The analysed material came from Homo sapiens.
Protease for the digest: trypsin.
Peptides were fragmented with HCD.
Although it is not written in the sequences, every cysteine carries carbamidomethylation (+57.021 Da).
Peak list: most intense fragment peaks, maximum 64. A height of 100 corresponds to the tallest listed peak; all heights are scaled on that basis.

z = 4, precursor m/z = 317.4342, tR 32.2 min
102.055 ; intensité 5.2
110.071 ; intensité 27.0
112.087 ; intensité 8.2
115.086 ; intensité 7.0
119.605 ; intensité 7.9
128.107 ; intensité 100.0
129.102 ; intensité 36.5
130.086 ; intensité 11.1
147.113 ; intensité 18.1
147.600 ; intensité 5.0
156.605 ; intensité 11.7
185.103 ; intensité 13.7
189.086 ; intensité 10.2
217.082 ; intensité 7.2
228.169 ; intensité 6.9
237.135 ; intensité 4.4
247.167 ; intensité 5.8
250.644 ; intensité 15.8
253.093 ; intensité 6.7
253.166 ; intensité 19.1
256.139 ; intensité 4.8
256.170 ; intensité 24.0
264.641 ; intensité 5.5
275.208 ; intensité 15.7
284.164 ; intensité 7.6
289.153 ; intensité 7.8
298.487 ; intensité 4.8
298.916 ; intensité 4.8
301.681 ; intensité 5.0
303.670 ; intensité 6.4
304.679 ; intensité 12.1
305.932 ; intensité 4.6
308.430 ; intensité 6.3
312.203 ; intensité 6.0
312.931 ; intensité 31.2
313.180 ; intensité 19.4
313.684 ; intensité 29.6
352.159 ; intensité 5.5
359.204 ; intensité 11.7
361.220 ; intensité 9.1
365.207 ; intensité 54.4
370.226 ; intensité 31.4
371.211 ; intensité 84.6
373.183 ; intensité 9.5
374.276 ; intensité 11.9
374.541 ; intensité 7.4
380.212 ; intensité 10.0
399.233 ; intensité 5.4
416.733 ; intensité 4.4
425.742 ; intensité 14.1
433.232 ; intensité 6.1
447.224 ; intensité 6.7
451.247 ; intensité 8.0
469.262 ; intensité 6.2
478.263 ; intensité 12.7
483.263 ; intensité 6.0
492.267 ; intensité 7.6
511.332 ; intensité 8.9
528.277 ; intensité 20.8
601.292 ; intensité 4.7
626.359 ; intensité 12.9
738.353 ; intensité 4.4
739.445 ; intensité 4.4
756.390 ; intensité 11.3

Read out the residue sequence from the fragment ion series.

Precursor m/z 317.4342, charge 4+, neutral mass 1265.708 Da.

The y ions, taken from the C-terminus, build up from water plus a proton (19.018):
y1 147.113: +128.095 = K
y2 275.208: +128.095 = K
y3 374.276: +99.068 = V
y4 511.332: +137.056 = H
y5 626.359: +115.027 = D
y6 739.445: +113.086 = L/I
Last y ion to MH+: 527.27 = residues not identified by this step

The b ions, taken from the N-terminus, build up from a proton (1.007):
b? 312.203: +311.196 = residues not identified by this step
b? 399.233: +87.030 = S
b? 528.277: +129.044 = E
b? 756.390: +228.113 = a gap (could be D + L/I, or E + V, or M + P, in either order)

These singly charged ions give only part of the sequence: (311.196 Da)SELDHVKK. I and L are not distinguished.

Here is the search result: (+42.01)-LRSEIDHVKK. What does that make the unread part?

311.196 Da is (+42.01)-LR, whose residues add up to 311.196.
Calculated mass 1265.709 Da; observed 1265.708 Da.

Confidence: 0.99
Labelled peaks:
147.11  y1
275.21  y2
374.28  y3
511.33  y4
256.17  y4^2+
626.36  y5
313.68  y5^2+
739.45  y6
370.23  y6^2+
478.26  y8^2+
371.21  y9^3+
312.20  b2
156.61  b2^2+
399.23  b3
528.28  b4
264.64  b4^2+
756.39  b6
447.22  b7^2+
298.49  b7^3+
129.10  y1-18
130.09  y1-17
304.68  y5-18^2+
361.22  y6-18^2+
425.74  y7-18^2+
469.26  y8-18^2+
147.60  b2-18^2+
128.11  a1
312.93  parent-18^4+
313.18  parent-17^4+
189.09  internal SE-28
217.08  internal SE
228.17  internal VK
237.14  internal HV
253.09  internal DH
352.16  internal DHV
373.18  internal RSE
102.06  E immonium
110.07  H immonium
112.09  R-17 immonium